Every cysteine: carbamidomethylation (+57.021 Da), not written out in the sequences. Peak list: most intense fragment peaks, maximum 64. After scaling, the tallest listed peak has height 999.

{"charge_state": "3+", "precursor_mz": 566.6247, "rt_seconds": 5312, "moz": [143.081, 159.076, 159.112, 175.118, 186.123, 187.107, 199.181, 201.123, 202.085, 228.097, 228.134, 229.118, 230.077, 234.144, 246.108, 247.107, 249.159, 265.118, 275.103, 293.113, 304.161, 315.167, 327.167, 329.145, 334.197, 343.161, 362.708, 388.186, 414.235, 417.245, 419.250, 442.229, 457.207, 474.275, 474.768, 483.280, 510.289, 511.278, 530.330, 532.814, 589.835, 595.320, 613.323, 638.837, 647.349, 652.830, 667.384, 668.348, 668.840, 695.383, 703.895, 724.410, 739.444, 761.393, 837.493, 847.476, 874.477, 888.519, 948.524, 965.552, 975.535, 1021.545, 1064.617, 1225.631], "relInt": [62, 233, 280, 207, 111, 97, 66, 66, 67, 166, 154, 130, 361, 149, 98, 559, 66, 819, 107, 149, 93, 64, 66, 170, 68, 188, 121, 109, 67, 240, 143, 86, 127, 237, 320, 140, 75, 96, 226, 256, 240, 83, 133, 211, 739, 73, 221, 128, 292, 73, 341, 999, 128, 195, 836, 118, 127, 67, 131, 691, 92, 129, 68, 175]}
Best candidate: SASVQGFFLNHYLSK
Conf.: 99%
Monoisotopic mass: 1696.8573 Da | Error: -3.0 ppm | Intensity explained: 22% | Cleavages seen: 9 of 14 | Source protein: Prostaglandin reductase 3 (PTGR3, Q8N4Q0) | Residues: 297-311 | Taxon: Homo sapiens | Precursor neutral mass: 1696.852 Da | Order not shown by the fragments: S1-A2, V4-Q5, G6-F7, Y12-L13, S14-K15
Ion assignments: y_2+ 234.144 | y_4+ 510.289 | y_5+ 647.349 | y_6+ 761.393 | y_7+ 874.477 | y_8+ 1021.545 | y_8++ 511.278 | y_10+ 1225.631 | y_10++ 613.323 | b_2+ 159.076 | b_3+ 246.108 | y_11-H2O++ 668.348 | y_11-NH3++ 668.840 | b_3-H2O+ 228.097 | b_4-H2O+ 327.167 | internal-SVQ 315.167
Looks chimeric with: EYLDNVQLGHILER [z=3] - y_1+ 175.118 | b_2+ 293.113 | y_2+ 304.161 | y_3+ 417.245 | y_4+ 530.330 | y_5+ 667.384 | y_6+ 724.410 | y_7+ 837.493 | y_8+ 965.552 | y_9+ 1064.617

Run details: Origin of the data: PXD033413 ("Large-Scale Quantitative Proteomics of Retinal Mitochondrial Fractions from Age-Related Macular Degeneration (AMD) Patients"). Sample origin: Homo sapiens. Conditions of this sample: material: retinal pigment epithelium, organelle-enriched fraction; clinical group: early AMD (Minnesota Grading System stage 2). Proteolytic enzyme: trypsin. The mass spectrometer used for acquisition was Orbitrap Fusion Lumos.